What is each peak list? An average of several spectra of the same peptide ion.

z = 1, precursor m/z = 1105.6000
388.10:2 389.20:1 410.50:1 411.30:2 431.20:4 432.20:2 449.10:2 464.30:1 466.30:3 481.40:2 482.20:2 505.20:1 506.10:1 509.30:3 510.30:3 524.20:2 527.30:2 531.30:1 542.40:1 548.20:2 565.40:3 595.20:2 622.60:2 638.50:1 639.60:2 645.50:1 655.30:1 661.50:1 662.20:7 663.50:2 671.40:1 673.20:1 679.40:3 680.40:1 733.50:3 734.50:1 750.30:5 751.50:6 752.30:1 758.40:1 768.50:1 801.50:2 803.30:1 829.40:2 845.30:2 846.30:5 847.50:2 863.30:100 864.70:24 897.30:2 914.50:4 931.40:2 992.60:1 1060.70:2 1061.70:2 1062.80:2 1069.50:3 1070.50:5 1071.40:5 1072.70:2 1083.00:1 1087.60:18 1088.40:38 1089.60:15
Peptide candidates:
1) LEIANVQYR, 0.99
Mods: none
Chemical formula: C49H80N14O15
Organism: Rattus norvegicus
Annotated peaks: y5 (679.40), y5 13C (680.40), y7 (863.30), p-18 (1087.60)

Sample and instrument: The biological material was derived from Rattus norvegicus. Fragmentation was done with CID. Low-resolution MS/MS; allow 0.5 m/z on fragment masses.